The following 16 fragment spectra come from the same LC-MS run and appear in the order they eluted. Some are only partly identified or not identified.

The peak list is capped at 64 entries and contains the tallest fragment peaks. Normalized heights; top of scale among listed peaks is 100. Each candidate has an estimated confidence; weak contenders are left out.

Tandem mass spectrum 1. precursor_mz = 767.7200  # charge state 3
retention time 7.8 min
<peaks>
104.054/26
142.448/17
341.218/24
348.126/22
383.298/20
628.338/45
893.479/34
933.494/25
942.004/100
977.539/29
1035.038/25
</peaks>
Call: MTDAPPTDVRKTEAEKTGPEK
Estimated confidence: low, 60%
Marked peaks:
104.054	imm M
348.126	b3
893.479	y16^2
933.494	y17-NH3^2
942.004	y17^2
1035.038	y19^2

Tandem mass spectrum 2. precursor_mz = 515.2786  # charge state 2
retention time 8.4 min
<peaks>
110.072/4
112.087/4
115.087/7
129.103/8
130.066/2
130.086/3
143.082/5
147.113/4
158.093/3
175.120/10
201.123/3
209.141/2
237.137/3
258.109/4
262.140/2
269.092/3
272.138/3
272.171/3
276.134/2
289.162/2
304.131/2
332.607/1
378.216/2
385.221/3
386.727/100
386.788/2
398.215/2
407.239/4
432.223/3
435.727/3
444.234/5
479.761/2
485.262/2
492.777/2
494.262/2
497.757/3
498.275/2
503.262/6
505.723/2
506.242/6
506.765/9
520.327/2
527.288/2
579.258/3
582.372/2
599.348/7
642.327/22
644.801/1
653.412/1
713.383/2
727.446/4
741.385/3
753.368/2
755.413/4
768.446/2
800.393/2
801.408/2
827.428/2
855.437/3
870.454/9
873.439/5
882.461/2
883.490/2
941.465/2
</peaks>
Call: AADLRDVGGR
Estimated confidence: high, 99%
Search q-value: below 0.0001
Order not fixed by the main ion series: L4-R5
Marked peaks:
112.087	imm R-NH3
115.087	a2
143.082	b2
158.093	y1-NH3
175.120	y1
258.109	b3
272.138	y3-NH3
289.162	y3
378.216	y7-NH3^2
385.221	internal DLR
386.727	y7^2
435.727	y8-NH3^2
444.234	y8^2
479.761	y9^2
503.262	y5
506.765	prec-NH3^2
527.288	b5
642.327	b6
741.385	b7
755.413	y7-NH3
855.437	b9
870.454	y8-NH3
941.465	y9-NH3
Probable second peptide in the scan: HVAVIGGGNSAM[+15.9949]DAAR, charge 3, m/z 514.59; its peaks: b2 237.137, b4 407.239, y4 432.223, b5 520.327, y5 579.258

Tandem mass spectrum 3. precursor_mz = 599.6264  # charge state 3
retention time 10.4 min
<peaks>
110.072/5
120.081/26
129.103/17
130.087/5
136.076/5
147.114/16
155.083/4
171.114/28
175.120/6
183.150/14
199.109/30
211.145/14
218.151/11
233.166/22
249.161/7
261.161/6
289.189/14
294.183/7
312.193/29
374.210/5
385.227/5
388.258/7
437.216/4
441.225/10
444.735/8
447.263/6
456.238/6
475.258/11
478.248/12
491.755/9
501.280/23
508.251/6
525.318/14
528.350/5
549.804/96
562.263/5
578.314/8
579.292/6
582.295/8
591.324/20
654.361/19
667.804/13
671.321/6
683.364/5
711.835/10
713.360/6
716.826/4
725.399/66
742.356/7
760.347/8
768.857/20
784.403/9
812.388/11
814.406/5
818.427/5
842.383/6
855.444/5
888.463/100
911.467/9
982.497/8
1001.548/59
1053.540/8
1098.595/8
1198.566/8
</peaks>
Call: LFNAHPTGEM[+15.9949]NKHER
Estimated confidence: fairly high, 85%
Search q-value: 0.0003
Order not fixed by the main ion series: A4-M10, N11-K12, H13-E14
Marked peaks:
110.072	imm H
120.081	imm F
175.120	y1
233.166	a2
261.161	b2
441.225	y3
667.804	y11-NH3^2
683.364	y5
711.835	y12^2
760.347	y13-NH3^2
768.857	y13^2
812.388	y6-H2O
842.383	y14^2
Probable second peptide in the scan: TPLYAEHVAAK, charge 2, m/z 600.33; its peaks: y1 147.114, b2 199.109, y2 218.151, y3 289.189, b3 312.193, y4 388.258, b4 475.258, y5 525.318, y6 654.361, y7 725.399, y8 888.463, b8 911.467, y9 1001.548, b10 1053.540, y10 1098.595

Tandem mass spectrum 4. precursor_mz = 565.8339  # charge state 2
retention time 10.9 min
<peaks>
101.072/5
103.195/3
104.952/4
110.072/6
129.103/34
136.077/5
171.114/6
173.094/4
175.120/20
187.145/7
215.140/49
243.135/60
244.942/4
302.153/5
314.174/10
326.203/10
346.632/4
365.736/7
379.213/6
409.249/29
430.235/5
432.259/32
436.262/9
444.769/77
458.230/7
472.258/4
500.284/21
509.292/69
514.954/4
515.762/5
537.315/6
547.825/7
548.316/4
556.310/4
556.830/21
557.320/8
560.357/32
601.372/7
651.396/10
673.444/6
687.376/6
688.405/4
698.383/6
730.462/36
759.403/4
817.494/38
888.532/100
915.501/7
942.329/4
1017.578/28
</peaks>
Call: IEASGLKGSLR
Estimated confidence: high, 99%
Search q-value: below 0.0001
Order not fixed by the main ion series: G8-L10
Marked peaks:
171.114	internal GL
175.120	y1
215.140	a2
243.135	b2
314.174	b3
365.736	y7^2
409.249	y8^2
430.235	a5
432.259	y4
436.262	y9-NH3^2
444.769	y9^2
458.230	b5
500.284	y10-H2O^2
509.292	y10^2
556.830	prec-H2O^2
557.320	prec-NH3^2
560.357	y5
673.444	y6
730.462	y7
817.494	y8
888.532	y9
1017.578	y10

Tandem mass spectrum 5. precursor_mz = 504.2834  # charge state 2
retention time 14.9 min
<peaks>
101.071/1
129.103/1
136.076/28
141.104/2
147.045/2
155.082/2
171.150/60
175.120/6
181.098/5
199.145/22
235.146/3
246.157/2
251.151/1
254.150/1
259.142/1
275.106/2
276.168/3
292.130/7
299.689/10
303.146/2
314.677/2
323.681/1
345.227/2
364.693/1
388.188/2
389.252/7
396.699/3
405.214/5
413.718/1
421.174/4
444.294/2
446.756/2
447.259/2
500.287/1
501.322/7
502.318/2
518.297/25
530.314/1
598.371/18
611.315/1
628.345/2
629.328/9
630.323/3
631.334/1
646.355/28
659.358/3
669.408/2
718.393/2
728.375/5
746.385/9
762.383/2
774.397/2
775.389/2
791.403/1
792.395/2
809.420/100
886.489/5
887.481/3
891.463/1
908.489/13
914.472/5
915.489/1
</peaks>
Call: VVYQELTR
Estimated confidence: high, 99%
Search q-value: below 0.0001
Order not fixed by the main ion series: none
Marked peaks:
101.071	imm Q
136.076	imm Y
171.150	a2
175.120	y1
199.145	b2
259.142	y2-NH3
276.168	y2
292.130	internal YQ
314.677	y5-H2O^2
323.681	y5^2
389.252	y3
396.699	y6-NH3^2
405.214	y6^2
421.174	internal YQE
500.287	y4-H2O
518.297	y4
628.345	y5-H2O
629.328	y5-NH3
646.355	y5
791.403	y6-H2O
792.395	y6-NH3
809.420	y6
891.463	y7-NH3
908.489	y7
Probable second peptide in the scan: YRPIESPAPGVVAR, charge 3, m/z 504.62; its peaks: y2 246.157, y3 345.227, y4 444.294, b4 530.314, y6 598.371, b5 659.358, y7 669.408, b6 746.385, b8 914.472

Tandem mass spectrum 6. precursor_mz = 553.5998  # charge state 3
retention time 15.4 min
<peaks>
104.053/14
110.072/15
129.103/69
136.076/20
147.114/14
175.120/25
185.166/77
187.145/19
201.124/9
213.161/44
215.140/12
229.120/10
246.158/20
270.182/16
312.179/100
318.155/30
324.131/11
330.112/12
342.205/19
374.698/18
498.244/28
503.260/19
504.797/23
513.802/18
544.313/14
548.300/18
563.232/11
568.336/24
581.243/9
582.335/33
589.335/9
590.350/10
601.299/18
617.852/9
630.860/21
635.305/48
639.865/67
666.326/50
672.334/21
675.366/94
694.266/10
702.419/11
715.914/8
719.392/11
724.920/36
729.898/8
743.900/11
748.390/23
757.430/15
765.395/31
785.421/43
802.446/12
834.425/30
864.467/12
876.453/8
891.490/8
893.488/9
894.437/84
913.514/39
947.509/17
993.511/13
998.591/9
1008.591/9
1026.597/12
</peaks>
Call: QAM[+15.9949]AYMLDEDTVKK
Estimated confidence: fairly high, 90%
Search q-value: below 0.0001
Order not fixed by the main ion series: Q1-Y5, D10-K13
Marked peaks:
104.053	imm M
129.103	y1-H2O
136.076	imm Y
147.114	y1
330.112	b3-NH3
563.232	b5-H2O
581.243	b5
590.350	y5
694.266	b6-H2O
719.392	y6
834.425	y7
947.509	y8
Probable second peptide in the scan: SLREDALKLHADHR, charge 3, m/z 554.30; its peaks: y1 175.120, b2 201.124, y2 312.179, y4 498.244, b5 601.299, y5 635.305, b6 672.334, y6 748.390, b7 785.421, b8 913.514, b9 1026.597

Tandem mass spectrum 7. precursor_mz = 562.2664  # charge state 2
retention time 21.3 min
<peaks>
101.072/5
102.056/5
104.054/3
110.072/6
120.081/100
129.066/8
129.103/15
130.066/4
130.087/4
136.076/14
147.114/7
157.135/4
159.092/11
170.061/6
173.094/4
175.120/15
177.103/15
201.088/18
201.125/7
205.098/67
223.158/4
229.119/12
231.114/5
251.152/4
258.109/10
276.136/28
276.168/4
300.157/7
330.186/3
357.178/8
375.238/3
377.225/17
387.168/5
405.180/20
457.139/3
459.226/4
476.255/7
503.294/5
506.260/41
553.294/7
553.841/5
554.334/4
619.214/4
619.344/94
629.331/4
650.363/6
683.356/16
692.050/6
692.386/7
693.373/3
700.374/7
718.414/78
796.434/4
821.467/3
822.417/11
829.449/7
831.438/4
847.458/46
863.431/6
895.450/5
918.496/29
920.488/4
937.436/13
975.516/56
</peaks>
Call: WDGDFQTVR
Estimated confidence: high, 99%
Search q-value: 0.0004
Order not fixed by the main ion series: G3-D4, T7-V8
Marked peaks:
101.072	imm Q
120.081	imm F
159.092	imm W
175.120	y1
375.238	y3
503.294	y4
650.363	y5
822.417	y7
937.436	y8
Probable second peptide in the scan: FGAEVLETTR, charge 2, m/z 561.79; its peaks: b2 205.098, b3 276.136, y2 276.168, b4 405.180, y4 506.260, y5 619.344, y6 718.414, y7 847.458, y8 918.496, y9 975.516

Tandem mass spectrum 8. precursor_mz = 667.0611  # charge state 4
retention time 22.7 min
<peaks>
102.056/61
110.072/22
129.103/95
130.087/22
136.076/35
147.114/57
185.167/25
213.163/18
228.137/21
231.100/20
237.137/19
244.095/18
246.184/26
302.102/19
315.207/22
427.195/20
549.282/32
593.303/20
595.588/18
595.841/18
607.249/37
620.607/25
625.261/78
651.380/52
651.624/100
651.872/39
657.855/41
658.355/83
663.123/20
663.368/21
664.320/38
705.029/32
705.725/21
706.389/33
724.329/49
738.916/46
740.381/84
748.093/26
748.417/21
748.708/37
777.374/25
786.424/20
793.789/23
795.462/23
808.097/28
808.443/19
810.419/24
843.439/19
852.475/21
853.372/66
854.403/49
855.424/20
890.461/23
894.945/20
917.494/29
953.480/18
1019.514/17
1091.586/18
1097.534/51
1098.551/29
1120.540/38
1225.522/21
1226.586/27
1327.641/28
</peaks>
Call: VHDGDTVEAGDELTEGSVNPHDMLK
Estimated confidence: fairly high, 90%
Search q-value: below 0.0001
Order not fixed by the main ion series: V1-H2, D3-T6, A9-L13, G16-S17, V18-N19, P20-L24
Marked peaks:
102.056	imm E
110.072	imm H
129.103	y1-H2O
130.087	y1-NH3
147.114	y1
237.137	b2
244.095	internal AGD
302.102	internal GDE
427.195	b8^2
549.282	y10^2
607.249	b6-H2O
625.261	b6
664.320	y12^2
724.329	b7
740.381	y6
853.372	b8
953.480	y8
1097.534	y10
1226.586	y11
1327.641	y12

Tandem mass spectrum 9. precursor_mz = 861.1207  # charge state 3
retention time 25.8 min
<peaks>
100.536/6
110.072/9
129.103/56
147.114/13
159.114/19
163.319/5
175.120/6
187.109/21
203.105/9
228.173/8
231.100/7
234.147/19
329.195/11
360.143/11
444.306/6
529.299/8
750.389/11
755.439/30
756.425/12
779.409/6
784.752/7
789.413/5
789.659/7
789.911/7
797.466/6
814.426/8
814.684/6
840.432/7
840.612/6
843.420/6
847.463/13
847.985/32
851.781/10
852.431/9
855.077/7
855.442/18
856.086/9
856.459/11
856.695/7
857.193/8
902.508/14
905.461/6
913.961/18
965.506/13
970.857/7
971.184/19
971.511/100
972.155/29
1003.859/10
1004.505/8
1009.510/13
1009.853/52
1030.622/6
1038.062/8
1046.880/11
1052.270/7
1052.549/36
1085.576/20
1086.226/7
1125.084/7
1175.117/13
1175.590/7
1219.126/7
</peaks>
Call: TEEFEKFREQVQKFPPEVVSK
Estimated confidence: fairly high, 90%
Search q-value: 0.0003
Order not fixed by the main ion series: T1-E2, F4-K13, P15-V18
Marked peaks:
129.103	y1-H2O
147.114	y1
203.105	a2
231.100	b2
234.147	y2
360.143	b3
755.439	y7
840.432	b13^2
855.442	prec-NH3^3
902.508	y8
905.461	b14-NH3^2
913.961	b14^2
1125.084	b18^2

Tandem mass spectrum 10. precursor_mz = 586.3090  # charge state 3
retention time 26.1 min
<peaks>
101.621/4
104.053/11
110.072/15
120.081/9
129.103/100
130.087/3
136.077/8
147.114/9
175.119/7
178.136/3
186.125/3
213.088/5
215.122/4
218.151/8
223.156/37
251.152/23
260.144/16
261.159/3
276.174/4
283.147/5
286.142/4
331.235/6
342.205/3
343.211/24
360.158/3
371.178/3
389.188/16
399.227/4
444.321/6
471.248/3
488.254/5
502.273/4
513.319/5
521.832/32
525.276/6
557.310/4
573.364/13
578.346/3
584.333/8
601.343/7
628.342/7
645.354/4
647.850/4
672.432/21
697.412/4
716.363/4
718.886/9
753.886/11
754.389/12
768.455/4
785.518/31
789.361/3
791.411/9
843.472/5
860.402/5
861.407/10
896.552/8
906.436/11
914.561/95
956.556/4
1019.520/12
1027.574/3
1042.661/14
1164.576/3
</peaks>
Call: HIPDFKLDYAVDPAR
Estimated confidence: high, 99%
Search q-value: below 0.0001
Order not fixed by the main ion series: H1-I2, P3-D4, F5-K6, V11-D12, P13-A14
Marked peaks:
110.072	imm H
120.081	imm F
136.077	imm Y
175.119	y1
223.156	a2
251.152	b2
286.142	internal AVD
343.211	y3
360.158	internal PDF
488.254	internal PDFK
557.310	y5
628.342	y6
647.850	y11^2
716.363	internal PDFKLD
753.886	y13^2
754.389	y13^2 isotope
791.411	y7
906.436	y8
1019.520	y9

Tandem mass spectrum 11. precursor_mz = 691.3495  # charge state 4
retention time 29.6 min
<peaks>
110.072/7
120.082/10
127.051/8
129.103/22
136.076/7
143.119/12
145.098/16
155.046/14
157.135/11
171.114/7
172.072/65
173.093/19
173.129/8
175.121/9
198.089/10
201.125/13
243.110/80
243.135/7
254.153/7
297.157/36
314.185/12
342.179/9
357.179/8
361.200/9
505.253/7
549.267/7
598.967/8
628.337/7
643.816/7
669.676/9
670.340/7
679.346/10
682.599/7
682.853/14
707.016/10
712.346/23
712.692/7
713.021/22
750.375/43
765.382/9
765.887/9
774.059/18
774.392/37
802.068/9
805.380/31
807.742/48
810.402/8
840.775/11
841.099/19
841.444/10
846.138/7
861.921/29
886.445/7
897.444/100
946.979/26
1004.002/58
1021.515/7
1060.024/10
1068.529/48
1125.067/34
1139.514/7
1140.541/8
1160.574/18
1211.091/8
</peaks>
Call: GNAVTALENVALWHERDISHSSAER
Estimated confidence: high, 99%
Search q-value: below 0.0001
Order not fixed by the main ion series: G1-N2, E15-D17, I18-H20, S21-E24
Marked peaks:
110.072	imm H
143.119	internal AV-CO
145.098	internal TA-CO
155.046	b2-NH3
171.114	internal AV
172.072	b2
173.093	internal TA
173.129	internal VT-CO
175.121	y1
201.125	internal VT
243.110	b3
243.135	internal LE
314.185	a4
342.179	b4
357.179	internal LEN
549.267	y5
643.816	y11^2
669.676	y17^3
712.346	y12^2
712.692	y18^3
750.375	y19^3
774.059	y20^3
774.392	y20^3 isotope
805.380	y13^2
807.742	y21^3
840.775	y22^3
861.921	y14^2
886.445	y8
897.444	y15^2
946.979	y16^2
1004.002	y17^2
1060.024	y18-NH3^2
1068.529	y18^2
1125.067	y19^2
1140.541	y10-NH3
1160.574	y20^2
1211.091	y21^2

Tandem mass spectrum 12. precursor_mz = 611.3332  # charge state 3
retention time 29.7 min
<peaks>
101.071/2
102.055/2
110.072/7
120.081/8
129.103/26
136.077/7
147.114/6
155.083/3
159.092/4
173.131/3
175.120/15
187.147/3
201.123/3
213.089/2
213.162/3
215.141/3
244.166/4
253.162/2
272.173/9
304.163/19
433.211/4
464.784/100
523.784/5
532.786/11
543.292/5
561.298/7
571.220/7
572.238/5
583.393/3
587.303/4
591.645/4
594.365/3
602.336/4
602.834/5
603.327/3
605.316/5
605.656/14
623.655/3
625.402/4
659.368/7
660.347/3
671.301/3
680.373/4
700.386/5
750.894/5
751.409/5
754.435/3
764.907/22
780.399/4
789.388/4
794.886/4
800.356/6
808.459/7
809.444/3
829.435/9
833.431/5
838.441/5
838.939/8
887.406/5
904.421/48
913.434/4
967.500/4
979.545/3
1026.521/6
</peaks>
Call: RFEGIGEDLRLIEER
Estimated confidence: high, 99%
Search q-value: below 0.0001
Order not fixed by the main ion series: F2-E3, G4-I5, L9-R10
Marked peaks:
102.055	imm E
120.081	imm F
175.120	y1
304.163	y2
433.211	b3
464.784	y7^2
587.303	b10^2
603.327	b5
605.316	prec-H2O^3
605.656	prec-NH3^3
659.368	y5
660.347	b6
700.386	b12^2
764.907	b13^2
789.388	b7
829.435	b14^2
838.441	y14^2
838.939	y14^2 isotope
887.406	b8-NH3
904.421	b8

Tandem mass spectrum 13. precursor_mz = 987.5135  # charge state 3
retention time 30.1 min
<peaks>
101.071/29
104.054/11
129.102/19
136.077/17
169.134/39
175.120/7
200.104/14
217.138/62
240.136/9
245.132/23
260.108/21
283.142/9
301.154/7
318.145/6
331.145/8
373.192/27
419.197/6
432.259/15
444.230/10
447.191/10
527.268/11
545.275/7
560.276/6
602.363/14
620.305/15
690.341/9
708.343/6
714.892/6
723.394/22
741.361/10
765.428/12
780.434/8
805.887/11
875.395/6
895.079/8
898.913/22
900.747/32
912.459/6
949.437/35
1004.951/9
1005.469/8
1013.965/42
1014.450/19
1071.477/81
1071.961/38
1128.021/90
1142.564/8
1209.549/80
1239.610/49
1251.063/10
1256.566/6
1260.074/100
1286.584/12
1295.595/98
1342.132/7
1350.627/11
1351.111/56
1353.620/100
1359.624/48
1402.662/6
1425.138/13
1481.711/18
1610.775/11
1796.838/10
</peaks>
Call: EKLVNHPLTAQVDLYPTEEQYGFLR
Estimated confidence: fairly high, 90%
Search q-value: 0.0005
Order not fixed by the main ion series: E1-D13, T17-E18, E19-L24
Marked peaks:
101.071	imm Q
136.077	imm Y
175.120	y1
240.136	b2-H2O
620.305	y10^2
714.892	b13-NH3^2
723.394	b13^2
912.459	y7
1142.564	y9
1239.610	y10
1402.662	y11

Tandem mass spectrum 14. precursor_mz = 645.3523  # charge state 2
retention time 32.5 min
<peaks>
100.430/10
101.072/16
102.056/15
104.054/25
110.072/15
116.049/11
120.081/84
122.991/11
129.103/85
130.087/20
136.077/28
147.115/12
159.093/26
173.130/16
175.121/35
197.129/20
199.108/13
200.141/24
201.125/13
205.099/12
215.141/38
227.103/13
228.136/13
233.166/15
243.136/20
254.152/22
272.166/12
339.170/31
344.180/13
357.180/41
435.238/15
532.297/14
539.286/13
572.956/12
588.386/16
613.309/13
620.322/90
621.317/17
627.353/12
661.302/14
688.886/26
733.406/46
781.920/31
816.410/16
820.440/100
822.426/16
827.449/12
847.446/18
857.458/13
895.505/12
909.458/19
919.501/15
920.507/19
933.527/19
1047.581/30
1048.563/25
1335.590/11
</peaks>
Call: ELNLSIGGMSLR
Estimated confidence: high, 99%
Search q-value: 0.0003
Order not fixed by the main ion series: E1-L2, G7-L11
Marked peaks:
102.056	a1
104.054	imm M
175.121	y1
215.141	a2
228.136	internal IGG
243.136	b2
339.170	b3-H2O
357.180	b3
539.286	b5-H2O
620.322	y6
733.406	y7
820.440	y8
933.527	y9
1047.581	y10

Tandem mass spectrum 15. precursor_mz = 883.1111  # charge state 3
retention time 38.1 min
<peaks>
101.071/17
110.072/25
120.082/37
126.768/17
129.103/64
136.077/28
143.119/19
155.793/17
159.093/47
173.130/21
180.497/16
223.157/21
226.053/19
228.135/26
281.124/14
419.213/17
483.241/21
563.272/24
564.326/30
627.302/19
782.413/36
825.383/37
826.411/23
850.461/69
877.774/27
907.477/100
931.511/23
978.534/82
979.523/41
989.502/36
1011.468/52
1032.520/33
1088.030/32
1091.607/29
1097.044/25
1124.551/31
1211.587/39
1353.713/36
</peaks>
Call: HLETENTWIESSEIAGPGFINFR
Estimated confidence: fairly high, 90%
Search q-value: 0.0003
Order not fixed by the main ion series: H1-T7, S11-E13, P17-R23
Marked peaks:
110.072	imm H
120.082	imm F
159.093	imm W
223.157	a2
228.135	internal IN
419.213	y3-NH3
627.302	b10^2
825.383	b7
850.461	y7
907.477	y8
978.534	y9
1011.468	b8
1091.607	y10
1124.551	b9

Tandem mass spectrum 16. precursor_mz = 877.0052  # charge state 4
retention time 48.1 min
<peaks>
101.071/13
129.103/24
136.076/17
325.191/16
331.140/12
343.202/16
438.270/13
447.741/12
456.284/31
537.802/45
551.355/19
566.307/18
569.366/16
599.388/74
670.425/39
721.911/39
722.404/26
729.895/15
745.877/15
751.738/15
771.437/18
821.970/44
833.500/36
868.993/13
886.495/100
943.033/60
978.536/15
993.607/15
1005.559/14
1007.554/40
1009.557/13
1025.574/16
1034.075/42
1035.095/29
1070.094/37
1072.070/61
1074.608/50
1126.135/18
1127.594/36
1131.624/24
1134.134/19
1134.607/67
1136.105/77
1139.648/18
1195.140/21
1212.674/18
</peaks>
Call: LGATLLLDTLAGVEAGTVRPVPQTGPGSYAPLLTR
Estimated confidence: fairly high, 90%
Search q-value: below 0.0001
Order not fixed by the main ion series: L1-T4, L7-G12, V13-A15, T17-T24, P26-S28, P31-R35
Marked peaks:
101.071	imm Q
136.076	imm Y
325.191	b4-H2O
343.202	b4
438.270	b5-H2O
456.284	b5
537.802	y10^2
551.355	b6-H2O
566.307	y11^2
569.366	b6
599.388	y5
670.425	y6
833.500	y7
993.607	b10-H2O
1005.559	y19^2
1025.574	y20-NH3^2
1034.075	y20^2
1074.608	y10
1131.624	y11
1139.648	b12

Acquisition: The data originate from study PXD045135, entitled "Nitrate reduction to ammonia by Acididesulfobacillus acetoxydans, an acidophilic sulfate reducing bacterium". The analysed material came from Acididesulfobacillus acetoxydans. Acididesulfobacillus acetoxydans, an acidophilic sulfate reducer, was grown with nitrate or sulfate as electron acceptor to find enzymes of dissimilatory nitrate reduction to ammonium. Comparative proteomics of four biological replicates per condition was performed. Experimental condition: strain: DSM 29876; material: cells; medium: anoxic basal medium with glycerol and yeast extract; time: mid-exponential phase; treatment: nitrate as electron acceptor (20 mM nitrate). Protease for the digest: trypsin. Run on Orbitrap Exploris 480, fragmented with HCD.